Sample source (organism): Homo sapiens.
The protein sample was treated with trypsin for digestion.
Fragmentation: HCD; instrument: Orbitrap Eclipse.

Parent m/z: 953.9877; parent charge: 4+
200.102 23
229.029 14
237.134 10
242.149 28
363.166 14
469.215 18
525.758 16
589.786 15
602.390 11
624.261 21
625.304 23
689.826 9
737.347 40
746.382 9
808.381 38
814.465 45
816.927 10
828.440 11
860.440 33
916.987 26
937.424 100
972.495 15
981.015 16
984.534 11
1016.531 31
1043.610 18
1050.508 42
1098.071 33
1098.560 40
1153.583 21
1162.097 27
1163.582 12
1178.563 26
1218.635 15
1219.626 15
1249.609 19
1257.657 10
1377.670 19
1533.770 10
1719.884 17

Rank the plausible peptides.
VHEEEIAELQAQIQYAQISVEM[Oxidation]DVTKPDLSAALK
Certainty: secure, 99%

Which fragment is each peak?
937.424 [b8], 814.465 [y8], 1050.508 [b9], 737.347 [b6], 808.381 [b7], 1098.071 [y20++], 860.440 [y16++], 1016.531 [y19++], 242.149 [internal LQ], 1162.097 [y21++], 916.987 [y17++], 1178.563 [b10], 625.304 [b11++], 200.102 [internal QA], 1153.583 [y21-NH3++], 624.261 [b5], 1377.670 [b12], 1249.609 [b11], 1043.610 [y10], 469.215 [b8++], 1719.884 [y16], 981.015 [y18++], 525.758 [b9++], 589.786 [b10++], 1218.635 [y22++], 972.495 [y18-NH3++], 363.166 [internal QYA], 984.534 [y19-CH4SO++], 602.390 [y6], 828.440 [y16-CH4SO++], 237.134 [b2], 816.927 [y15++], 1533.770 [y14]

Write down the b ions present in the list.
b2, b5, b6, b7, b8, b9, b10, b11 and b12.

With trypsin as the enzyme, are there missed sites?
No site was missed.

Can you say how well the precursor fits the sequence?
With a calculated m/z of 953.9870, the error comes to +0.7 ppm.

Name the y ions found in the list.
y6, y8, y10, y14, y15, y16, y17, y18, y19, y20, y21 and y22.